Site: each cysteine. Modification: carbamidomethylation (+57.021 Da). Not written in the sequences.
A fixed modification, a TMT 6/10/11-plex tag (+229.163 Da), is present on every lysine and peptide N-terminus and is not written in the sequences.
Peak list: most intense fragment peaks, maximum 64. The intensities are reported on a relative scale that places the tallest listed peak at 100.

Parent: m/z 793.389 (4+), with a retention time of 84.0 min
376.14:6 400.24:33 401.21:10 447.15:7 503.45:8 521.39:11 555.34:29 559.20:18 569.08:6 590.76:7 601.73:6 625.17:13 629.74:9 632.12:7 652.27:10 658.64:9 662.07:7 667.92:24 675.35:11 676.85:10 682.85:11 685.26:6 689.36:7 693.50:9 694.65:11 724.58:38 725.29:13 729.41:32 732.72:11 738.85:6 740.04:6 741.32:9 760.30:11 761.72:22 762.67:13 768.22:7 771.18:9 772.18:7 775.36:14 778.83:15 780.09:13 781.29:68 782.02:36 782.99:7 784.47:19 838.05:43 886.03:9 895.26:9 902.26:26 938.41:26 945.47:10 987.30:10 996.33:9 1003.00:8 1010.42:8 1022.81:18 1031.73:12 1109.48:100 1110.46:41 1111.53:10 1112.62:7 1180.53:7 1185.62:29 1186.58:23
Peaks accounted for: 625.17 y5 | 1109.48 y9 | 555.34 y9++ | 1180.53 y10 +A | 590.76 y10++ | 685.26 y12++ +ST | 503.45 b4++ | 667.92 b7++ +EEA | 724.58 b8++ +I | 781.29 b9++ +N | 838.05 b10++ +I | 902.26 b11++ +Q | 996.33 b13++ +ST | 1031.73 b14++ +A | 895.26 b19+++ | 938.41 b20+++ +E | 740.04 y13-H2O++ | 945.47 b12++ or y17-H2O++ | 1110.46 y9 M+1
Best candidate: KECEEEAINIQSTAPEEEHESPR
Posterior probability: 99%
Other candidates: none in contention
Chemical formula: C126[13C]8H214N34[15N]2O50S
Theoretical neutral mass: 3169.5239 Da
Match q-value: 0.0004
Organism: Homo sapiens
Measured neutral mass: 3169.527 Da

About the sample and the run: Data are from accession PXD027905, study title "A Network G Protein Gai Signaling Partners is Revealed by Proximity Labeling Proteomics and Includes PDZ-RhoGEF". The origin of the sample is Homo sapiens. Digest: trypsin. The mass spectrometer used was Orbitrap Fusion, with CID as the fragmentation method. Expect fragment mass errors of up to 0.5 m/z.